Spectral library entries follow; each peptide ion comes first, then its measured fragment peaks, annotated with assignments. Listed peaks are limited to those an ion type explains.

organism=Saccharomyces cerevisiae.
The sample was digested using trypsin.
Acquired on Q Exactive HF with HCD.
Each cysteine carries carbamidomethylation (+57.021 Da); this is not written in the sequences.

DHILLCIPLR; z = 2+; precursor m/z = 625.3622
• 110.072 → 15.6 immonium H
• 175.119 → 11.6 y(1)
• 225.099 → 17.9 a(2)
• 235.083 → 11.5 b(2)-H2O
• 253.094 → 100.0 b(2)
• 348.168 → 7.0 b(3)-H2O
• 366.177 → 35.9 b(3)
• 368.229 → 12.3 y(3)-NH3
• 385.255 → 6.6 y(3)
• 387.204 → 6.0 int(LLC)
• 479.262 → 7.1 b(4)
• 658.373 → 14.6 y(5)
• 771.455 → 29.6 y(6)
• 884.542 → 54.1 y(7)
• 997.628 → 29.0 y(8)
Est. probability: 90%

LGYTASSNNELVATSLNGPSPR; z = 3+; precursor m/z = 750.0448
• 155.082 → 7.2 int(GP)
• 171.113 → 11.9 b(2)
• 173.092 → 9.4 int(TA)
• 173.129 → 14.5 int(SL-CO)
• 175.119 → 28.5 y(1)
• 201.123 → 15.4 int(SL)
• 244.092 → 7.5 int(NE)
• 255.144 → 21.2 y(2)-NH3
• 265.118 → 7.4 int(YT)
• 272.169 → 23.1 y(2)
• 304.128 → 11.4 int(GYT-H2O)
• 322.142 → 7.3 int(GYT)
• 358.134 → 7.3 int(NNE)
• 393.174 → 8.4 int(GYTA)
• 435.221 → 10.7 b(4)
• 439.232 → 8.1 y(4)-NH3
• 456.254 → 31.5 y(4)
• 496.251 → 14.2 y(5)-NH3
• 513.280 → 100.0 y(5)
• 610.295 → 13.3 y(6)-NH3
• 627.322 → 51.6 y(6)
• 740.402 → 26.9 y(7)
• 827.438 → 37.3 y(8)
• 828.424 → 28.6 y(16)++
• 911.476 → 7.9 y(9)-NH3
• 928.485 → 51.6 y(9)
• 981.509 → 18.1 y(10)-H2O
• 982.498 → 13.5 y(10)-NH3
• 999.521 → 71.9 y(10)
• 1019.448 → 17.3 b(10)-H2O
• 1020.433 → 10.1 b(10)-NH3
• 1037.453 → 39.9 b(10)
• 1080.561 → 10.2 y(11)-H2O
• 1098.578 → 33.4 y(11)
• 1133.514 → 14.0 b(11)-NH3
• 1150.518 → 19.6 b(11)
Est. probability: 99%

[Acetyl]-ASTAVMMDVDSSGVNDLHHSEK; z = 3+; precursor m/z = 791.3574
• 242.114 → 19.4 y(4)-NH3++
• 271.139 → 19.9 int(GVN)
• 284.125 → 100.0 b(3)-H2O
• 302.138 → 20.6 b(3)
• 355.163 → 74.5 b(4)-H2O
• 363.182 → 20.6 y(3)
• 373.173 → 50.9 b(4)
• 378.115 → 19.3 int(MMD)
• 472.241 → 28.0 b(5)
• 500.246 → 25.5 y(4)
• 637.300 → 29.9 y(5)
• 750.389 → 23.2 y(6)
• 979.452 → 31.4 y(8)
• 1078.511 → 17.7 y(9)
• 1135.543 → 24.5 y(10)
• 1222.570 → 18.9 y(11)
• 1309.609 → 19.2 y(12)
• 1424.646 → 17.9 y(13)
Est. probability: 99%